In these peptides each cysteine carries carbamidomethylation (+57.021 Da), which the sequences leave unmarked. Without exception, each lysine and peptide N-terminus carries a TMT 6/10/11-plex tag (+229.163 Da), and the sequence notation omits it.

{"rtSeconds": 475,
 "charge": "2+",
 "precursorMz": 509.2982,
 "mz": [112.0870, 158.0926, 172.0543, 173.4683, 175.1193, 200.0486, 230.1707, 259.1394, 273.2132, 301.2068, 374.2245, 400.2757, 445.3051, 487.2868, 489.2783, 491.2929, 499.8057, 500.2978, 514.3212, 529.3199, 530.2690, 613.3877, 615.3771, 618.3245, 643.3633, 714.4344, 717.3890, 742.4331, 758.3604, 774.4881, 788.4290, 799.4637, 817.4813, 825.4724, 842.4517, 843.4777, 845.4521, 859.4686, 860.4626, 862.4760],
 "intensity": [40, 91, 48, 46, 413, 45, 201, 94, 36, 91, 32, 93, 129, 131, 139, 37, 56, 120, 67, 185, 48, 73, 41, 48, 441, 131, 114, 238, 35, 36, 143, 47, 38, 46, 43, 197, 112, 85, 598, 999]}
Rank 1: AVENVTR
Match probability: 99%
Alternatives: -
Elemental formula: C40[13C]4H77N12[15N]O14; Calculated monoisotopic mass: 1016.5817 Da; Cleavages seen: 6 of 6; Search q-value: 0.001; Protein match: Uncharacterized protein (CHLRE_09g395769v5, A0A2K3DEL0); Protein positions: 2829-2835
Labelled peaks: 175.1193 y1 | 489.2783 y4 | 618.3245 y5 | 717.3890 y6 | 301.2068 b1 | 400.2757 b2 | 529.3199 b3 | 643.3633 b4 | 742.4331 b5 | 843.4777 b6 | 158.0926 y1-NH3 | 259.1394 y2-NH3 | 825.4724 b6-H2O | 273.2132 a1 | 714.4344 a5 | 500.2978 prec-H2O++ | 112.0870 immonium R-NH3 | 230.1707 cleaved tag

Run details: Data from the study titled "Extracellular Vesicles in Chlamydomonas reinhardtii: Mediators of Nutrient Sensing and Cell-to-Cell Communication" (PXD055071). Sample species: Chlamydomonas reinhardtii. Conditions of this sample: material: extracellular vesicles from culture medium. The protein sample was treated with trypsin for digestion. Setup: Orbitrap Fusion, HCD.